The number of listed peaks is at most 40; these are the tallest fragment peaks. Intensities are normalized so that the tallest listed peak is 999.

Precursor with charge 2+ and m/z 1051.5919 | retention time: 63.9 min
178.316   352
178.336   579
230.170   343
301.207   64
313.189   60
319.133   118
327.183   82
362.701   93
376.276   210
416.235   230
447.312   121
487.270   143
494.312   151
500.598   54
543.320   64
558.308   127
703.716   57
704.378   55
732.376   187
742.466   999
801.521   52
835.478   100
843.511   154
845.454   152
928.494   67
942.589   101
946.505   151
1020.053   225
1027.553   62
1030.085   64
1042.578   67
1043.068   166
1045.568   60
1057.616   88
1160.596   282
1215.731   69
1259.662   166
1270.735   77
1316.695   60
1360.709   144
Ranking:
  (tmt)-ADAASSLTVDVTPPTAK(tmt) [99%]
Modified residues: a TMT 6/10/11-plex tag on the N-terminus and a TMT 6/10/11-plex tag on K17; Elemental formula: C86[13C]8H158N20[15N]2O31; Calculated monoisotopic mass: 2101.1672 Da; Error: +1.0 ppm; Bond coverage: 13 of 16; Protein match: Golgi reassembly-stacking protein 2 (GORASP2, Q9H8Y8); Position in protein: 404-420; Taxon: Homo sapiens; Order taken from the database: P13-T15
Peak assignments: [(742.466, "y5"), (230.170, "intact tag"), (1160.596, "b10"), (416.235, "b2"), (376.276, "y1"), (732.376, "b6"), (1043.068, "precursor-17^2+"), (1259.662, "b11"), (843.511, "y6"), (845.454, "b7"), (946.505, "b8"), (1360.709, "b12"), (487.270, "b3"), (558.308, "b4"), (447.312, "y2"), (942.589, "y7"), (835.478, "y15-17^2+"), (1057.616, "y8"), (1042.578, "precursor-18^2+"), (928.494, "b8-18"), (301.207, "b1"), (1027.553, "b9-18"), (1045.568, "b9"), (704.378, "a6")]

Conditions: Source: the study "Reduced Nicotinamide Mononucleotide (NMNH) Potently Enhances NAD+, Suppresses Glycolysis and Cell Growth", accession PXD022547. Organism: Homo sapiens. Sample conditions: material: cultured cells. Protease for the digest: trypsin. Acquired on Orbitrap Fusion Lumos with HCD.